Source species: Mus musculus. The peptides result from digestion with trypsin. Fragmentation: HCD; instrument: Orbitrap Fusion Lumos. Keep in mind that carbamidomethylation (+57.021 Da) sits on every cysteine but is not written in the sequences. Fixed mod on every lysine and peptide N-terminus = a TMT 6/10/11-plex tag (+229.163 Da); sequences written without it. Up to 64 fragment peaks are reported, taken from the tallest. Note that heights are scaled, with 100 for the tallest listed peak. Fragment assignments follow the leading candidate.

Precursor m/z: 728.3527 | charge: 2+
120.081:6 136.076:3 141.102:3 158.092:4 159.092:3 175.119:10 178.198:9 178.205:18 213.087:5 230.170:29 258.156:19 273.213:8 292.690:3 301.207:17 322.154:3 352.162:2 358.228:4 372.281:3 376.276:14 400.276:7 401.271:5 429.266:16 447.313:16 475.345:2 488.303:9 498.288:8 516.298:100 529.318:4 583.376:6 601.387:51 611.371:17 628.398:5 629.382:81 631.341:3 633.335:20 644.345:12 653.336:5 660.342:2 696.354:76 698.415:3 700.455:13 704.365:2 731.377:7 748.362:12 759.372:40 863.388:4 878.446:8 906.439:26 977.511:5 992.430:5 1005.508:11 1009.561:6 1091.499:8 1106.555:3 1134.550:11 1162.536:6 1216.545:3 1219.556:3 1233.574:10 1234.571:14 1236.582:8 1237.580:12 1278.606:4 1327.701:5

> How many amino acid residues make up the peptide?
Its length is 10 residues.

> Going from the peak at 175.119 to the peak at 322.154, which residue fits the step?
A difference of 147.035 is observed; it matches methionine (M) with oxidation, residue mass 147.035.

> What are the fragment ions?
175.119 is y1, 322.154 is y2, 301.207 is b1, 400.276 is b2, 529.318 is b3, 644.345 is b4, 759.372 is b5, 906.439 is b6, 1005.508 is b7, 1134.550 is b8, 158.092 is y1-NH3, 258.156 is y2-CH4SO, 633.335 is y5-CH4SO, 748.362 is y6-CH4SO, 863.388 is y7-CH4SO, 992.430 is y8-CH4SO, 1091.499 is y9-CH4SO, 273.213 is a1, 372.281 is a2, 731.377 is a5, 878.446 is a6, 977.511 is a7, 1106.555 is a8, 696.354 is parent-CH4SO^2, 120.081 is imm F, 230.170 is cleaved tag

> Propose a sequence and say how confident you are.
AVEDDFVEM[+15.9949]R (prob. 0.99)

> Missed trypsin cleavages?
It has none.